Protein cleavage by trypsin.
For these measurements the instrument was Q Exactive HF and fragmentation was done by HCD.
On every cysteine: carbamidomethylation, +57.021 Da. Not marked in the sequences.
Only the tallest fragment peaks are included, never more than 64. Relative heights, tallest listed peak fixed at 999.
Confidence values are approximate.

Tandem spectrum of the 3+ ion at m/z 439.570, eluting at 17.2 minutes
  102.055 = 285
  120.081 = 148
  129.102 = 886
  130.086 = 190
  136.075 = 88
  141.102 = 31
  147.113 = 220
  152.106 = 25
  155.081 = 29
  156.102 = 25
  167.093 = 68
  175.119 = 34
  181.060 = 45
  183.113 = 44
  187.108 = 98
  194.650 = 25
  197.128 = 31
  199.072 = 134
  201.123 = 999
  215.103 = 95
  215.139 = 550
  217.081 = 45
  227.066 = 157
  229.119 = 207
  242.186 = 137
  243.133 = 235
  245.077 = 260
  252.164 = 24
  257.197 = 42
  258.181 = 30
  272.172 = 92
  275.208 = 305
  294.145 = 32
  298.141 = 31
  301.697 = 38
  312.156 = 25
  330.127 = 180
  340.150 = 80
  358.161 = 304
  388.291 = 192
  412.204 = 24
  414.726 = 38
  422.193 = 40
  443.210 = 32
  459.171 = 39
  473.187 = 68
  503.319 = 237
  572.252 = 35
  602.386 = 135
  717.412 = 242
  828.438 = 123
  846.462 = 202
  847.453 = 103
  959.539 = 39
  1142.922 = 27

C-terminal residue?
Lysine, written K.

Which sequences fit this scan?
LEDLEDVDLKK 0.99

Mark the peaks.
201.123 [DL-CO internal], 129.102 [y_1-H2O], 215.139 [a_2], 275.208 [y_2], 358.161 [b_3], 102.055 [E immonium], 245.077 [ED internal], 717.412 [y_6], 503.319 [y_4], 243.133 [b_2], 147.113 [y_1], 229.119 [DL internal], 846.462 [y_7], 388.291 [y_3], 130.086 [y_1-NH3], 330.127 [DVD internal], 227.066 [ED-H2O internal], 242.186 [LK internal], 602.386 [y_5], 828.438 [y_7-H2O], 187.108 [DV-CO internal], 215.103 [DV internal], 340.150 [b_3-H2O], 473.187 [DLED internal], 217.081 [ED-CO internal], 257.197 [y_2-H2O], 959.539 [y_8], 459.171 [EDVD internal], 414.726 [y_7-H2O^2+], 301.697 [y_5^2+], 443.210 [DVDL internal], 258.181 [y_2-NH3], 194.650 [y_3^2+], 252.164 [y_4^2+]

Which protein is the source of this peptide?
NACHT, LRR and PYD domains-containing protein 3 (Nlrp3, Q8R4B8), residues 12 to 22.

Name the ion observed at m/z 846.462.
The ion y_7 accounts for m/z 846.462: the last 7 residues (EDVDLKK), charge 1+.

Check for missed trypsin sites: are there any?
The enzyme failed to cut after K10, giving a count of 1.

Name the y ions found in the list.
y1, y2, y3, y4, y5, y6, y7 and y8.